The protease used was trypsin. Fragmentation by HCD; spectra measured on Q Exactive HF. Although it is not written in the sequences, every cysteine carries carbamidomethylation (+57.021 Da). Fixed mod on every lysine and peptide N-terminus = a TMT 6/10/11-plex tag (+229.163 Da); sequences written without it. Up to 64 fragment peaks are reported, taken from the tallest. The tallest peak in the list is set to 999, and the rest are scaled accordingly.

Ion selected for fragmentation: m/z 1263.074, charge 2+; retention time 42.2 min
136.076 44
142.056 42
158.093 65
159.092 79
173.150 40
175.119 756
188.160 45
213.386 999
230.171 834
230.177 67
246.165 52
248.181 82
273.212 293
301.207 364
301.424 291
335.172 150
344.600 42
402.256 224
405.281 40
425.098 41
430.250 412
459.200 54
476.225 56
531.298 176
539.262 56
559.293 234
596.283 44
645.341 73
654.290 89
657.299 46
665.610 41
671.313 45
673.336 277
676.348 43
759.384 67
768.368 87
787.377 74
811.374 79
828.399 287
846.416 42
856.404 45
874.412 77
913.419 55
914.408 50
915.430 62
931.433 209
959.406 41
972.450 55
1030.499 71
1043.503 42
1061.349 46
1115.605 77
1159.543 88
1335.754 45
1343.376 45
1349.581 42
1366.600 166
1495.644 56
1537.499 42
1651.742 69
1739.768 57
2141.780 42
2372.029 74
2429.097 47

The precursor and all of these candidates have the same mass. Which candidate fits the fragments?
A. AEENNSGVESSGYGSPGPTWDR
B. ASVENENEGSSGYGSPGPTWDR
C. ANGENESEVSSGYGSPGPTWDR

Option A. b and y ions matched in the spectrum: 17 for A, 8 for B and 9 for C.

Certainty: 99%
Peak labels: imm Y (136.076) | y1-NH3 (158.093) | imm W (159.092) | y1 (175.119) | tag ion (230.171) | a1 (273.212) | b1 (301.207) | a2 (402.256) | b2 (430.250) | y3-NH3 (459.200) | y3 (476.225) | a3 (531.298) | int PGPTW (539.262) | b3 (559.293) | a4 (645.341) | int PGPTWD (654.290) | y5-NH3 (657.299) | b4 (673.336) | a5 (759.384) | b5 (787.377) | y7-NH3 (811.374) | y7 (828.399) | a6 (846.416) | b6-H2O (856.404) | b6 (874.412) | b7-H2O (913.419) | b7-NH3 (914.408) | y8 (915.430) | b7 (931.433) | y9 (972.450) | b8 (1030.499) | b9 (1159.543) | y13-NH3 (1349.581) | y13 (1366.600) | y14 (1495.644) | y16 (1651.742)